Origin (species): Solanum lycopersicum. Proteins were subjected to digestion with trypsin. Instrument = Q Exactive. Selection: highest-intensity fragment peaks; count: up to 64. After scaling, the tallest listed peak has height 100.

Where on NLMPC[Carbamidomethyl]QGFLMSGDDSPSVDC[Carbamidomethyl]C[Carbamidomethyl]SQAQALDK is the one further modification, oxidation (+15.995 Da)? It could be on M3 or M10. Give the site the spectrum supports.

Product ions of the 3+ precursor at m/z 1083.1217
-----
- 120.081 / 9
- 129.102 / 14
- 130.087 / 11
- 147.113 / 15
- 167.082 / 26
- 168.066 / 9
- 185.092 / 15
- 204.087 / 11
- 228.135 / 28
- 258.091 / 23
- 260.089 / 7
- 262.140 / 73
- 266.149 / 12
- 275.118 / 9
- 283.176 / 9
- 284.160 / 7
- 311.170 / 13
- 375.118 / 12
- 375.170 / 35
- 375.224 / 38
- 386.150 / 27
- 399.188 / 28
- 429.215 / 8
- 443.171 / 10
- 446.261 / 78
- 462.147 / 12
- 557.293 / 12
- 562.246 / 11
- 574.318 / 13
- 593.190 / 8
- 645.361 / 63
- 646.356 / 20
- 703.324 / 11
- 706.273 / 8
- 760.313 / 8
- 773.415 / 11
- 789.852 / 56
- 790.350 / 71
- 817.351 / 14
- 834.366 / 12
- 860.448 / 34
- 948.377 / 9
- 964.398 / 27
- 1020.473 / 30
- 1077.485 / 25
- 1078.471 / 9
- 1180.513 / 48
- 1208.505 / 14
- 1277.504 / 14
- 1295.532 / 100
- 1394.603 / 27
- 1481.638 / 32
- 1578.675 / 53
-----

The observation of b3 at 375.170, b8 at 964.398 and b9 at 1077.485 is consistent with M3 and inconsistent with M10. It sits on M3: NLM[Oxidation]PC[Carbamidomethyl]QGFLMSGDDSPSVDC[Carbamidomethyl]C[Carbamidomethyl]SQAQALDK.

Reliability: 99%
Fragment ions:
1295.532: y11
446.261: y4
262.140: y2
790.350: y14^2+ isotope
645.361: y6
789.852: y14^2+
1578.675: y14
1180.513: y10
375.224: y3
375.170: b3
860.448: y8
1481.638: y13
1020.473: y9
228.135: b2
399.188: int PSVD
386.150: int PC[Carbamidomethyl]Q
964.398: b8
1394.603: y12
167.082: int SP-H2O
1077.485: b9
258.091: int PC[Carbamidomethyl]
185.092: int SP
147.113: y1
129.102: y1-H2O
574.318: y5
311.170: b3-CH4SO
266.149: int PSV-H2O
557.293: y5-NH3
130.087: y1-NH3
703.324: int PC[Carbamidomethyl]QGFL
773.415: y7
443.171: int PC[Carbamidomethyl]QG
120.081: immonium F
760.313: b6
284.160: int PSV
260.089: int SGD